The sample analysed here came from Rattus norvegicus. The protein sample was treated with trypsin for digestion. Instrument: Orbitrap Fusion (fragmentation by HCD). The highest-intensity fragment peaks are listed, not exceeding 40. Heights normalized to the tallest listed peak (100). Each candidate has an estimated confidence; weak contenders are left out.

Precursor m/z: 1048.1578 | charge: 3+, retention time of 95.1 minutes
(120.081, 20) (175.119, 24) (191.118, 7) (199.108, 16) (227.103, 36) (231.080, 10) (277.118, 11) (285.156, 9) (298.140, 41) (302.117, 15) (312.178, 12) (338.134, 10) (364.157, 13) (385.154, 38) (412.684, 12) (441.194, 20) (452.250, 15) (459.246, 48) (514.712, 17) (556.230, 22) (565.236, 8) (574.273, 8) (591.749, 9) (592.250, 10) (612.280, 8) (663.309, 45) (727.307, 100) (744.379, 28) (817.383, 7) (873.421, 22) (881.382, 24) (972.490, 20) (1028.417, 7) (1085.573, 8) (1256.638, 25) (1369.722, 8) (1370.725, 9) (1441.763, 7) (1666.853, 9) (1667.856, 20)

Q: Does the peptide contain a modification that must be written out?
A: Yes, the following: a TMTpro tag on the N-terminus, oxidation on M1, carbamidomethylation on C2 and oxidation on M6.

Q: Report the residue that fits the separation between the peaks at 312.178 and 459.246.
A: Difference 147.068, in line with phenylalanine (F) (residue mass 147.068).

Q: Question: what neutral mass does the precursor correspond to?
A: The expression (m/z − 1.00728) × 3 evaluates to 3141.452 Da.

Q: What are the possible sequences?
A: [+304.2071]-M[+15.9949]C[+57.0215]DPGM[+15.9949]TAFEPEALGNLVEGLDFHR (99%)

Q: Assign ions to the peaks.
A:
120.081  imm. F
175.119  y1
199.108  internal EP-CO
227.103  internal EP
277.118  internal FE
285.156  internal LGN
298.140  internal PEA
302.117  internal PGM[+15.9949]
312.178  y2
452.250  b1
459.246  y3
574.273  y4
612.280  b2
663.309  b3-CH4SO
727.307  b3
744.379  y6
817.383  b5-CH4SO
873.421  y7
881.382  b5
972.490  y8
1028.417  b6
1085.573  y9
1256.638  y11
1369.722  y12
1370.725  y12 isotope
1666.853  y15

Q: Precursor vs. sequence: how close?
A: Computed m/z 1048.1583, giving -0.5 ppm error.